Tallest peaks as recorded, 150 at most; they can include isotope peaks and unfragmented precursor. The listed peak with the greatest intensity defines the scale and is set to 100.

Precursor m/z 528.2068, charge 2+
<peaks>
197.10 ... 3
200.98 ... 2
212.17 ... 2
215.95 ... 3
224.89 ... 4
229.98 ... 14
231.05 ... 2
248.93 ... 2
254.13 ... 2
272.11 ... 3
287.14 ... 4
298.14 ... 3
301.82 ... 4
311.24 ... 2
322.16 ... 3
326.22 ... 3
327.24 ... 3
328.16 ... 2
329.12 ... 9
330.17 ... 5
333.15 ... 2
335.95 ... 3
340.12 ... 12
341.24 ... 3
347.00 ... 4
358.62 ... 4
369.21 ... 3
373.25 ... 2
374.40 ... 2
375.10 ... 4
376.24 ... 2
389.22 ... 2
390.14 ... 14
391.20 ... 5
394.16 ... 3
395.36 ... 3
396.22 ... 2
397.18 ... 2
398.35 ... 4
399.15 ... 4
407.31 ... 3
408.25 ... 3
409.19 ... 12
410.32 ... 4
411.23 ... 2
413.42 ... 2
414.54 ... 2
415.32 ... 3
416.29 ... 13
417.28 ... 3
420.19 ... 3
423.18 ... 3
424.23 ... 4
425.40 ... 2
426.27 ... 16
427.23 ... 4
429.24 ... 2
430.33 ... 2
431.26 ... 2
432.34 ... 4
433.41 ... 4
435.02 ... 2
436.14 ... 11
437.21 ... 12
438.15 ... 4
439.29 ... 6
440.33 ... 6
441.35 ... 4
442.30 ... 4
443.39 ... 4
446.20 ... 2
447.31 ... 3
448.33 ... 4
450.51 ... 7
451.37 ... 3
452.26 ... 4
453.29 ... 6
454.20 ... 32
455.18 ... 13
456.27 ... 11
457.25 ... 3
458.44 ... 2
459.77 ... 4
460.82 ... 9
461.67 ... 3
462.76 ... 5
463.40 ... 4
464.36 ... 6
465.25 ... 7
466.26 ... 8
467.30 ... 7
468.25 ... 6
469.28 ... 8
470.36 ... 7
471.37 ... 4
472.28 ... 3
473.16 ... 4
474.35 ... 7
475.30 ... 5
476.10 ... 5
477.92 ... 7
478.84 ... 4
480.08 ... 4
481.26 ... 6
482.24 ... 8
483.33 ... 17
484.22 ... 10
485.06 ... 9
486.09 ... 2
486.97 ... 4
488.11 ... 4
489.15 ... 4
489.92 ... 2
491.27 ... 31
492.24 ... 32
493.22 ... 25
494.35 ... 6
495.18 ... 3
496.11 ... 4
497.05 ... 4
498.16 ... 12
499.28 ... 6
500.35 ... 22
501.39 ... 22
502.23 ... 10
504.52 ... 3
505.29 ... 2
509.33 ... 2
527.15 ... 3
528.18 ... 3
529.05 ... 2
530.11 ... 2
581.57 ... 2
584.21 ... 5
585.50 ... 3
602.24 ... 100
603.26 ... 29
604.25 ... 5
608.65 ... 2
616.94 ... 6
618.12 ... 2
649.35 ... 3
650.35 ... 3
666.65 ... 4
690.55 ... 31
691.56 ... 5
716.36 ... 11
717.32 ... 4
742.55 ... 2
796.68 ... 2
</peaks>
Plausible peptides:
#1 [Gln->pyro-Glu]-QIDNPDY[Phospho]K | high
Modified residues: cyclisation to pyroglutamate on the N-terminus and phosphorylation on Y7
From protein: Calreticulin (CALR, P27797)
Protein positions: 279-286
Organism: Homo sapiens
Fragment matches:
a2	197.10
b3-18	322.16
b3	340.12
y2	390.14
y2 M+1	391.20
y6^2+	416.29
b4-18	436.14
b4-17	437.21
b4-17 M+1	438.15
b4	454.20
b4 M+1	455.18
y4	602.24
y4 M+1	603.26
y5	716.36
y5 M+1	717.32

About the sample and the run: The sample comes from Homo sapiens. The sample: strain: HEK293 SHP2 knockout; material: cells; genotype: SHP2 C459S/D425A substrate-trapping mutant; treatment: EGF; extract: global, PT66 phosphotyrosine antibody and PolyMAC enrichment. Proteins were proteolysed with trypsin. How were the spectra acquired? On LTQ Orbitrap Velos, using CID. Expect fragment mass errors of up to 0.5 m/z.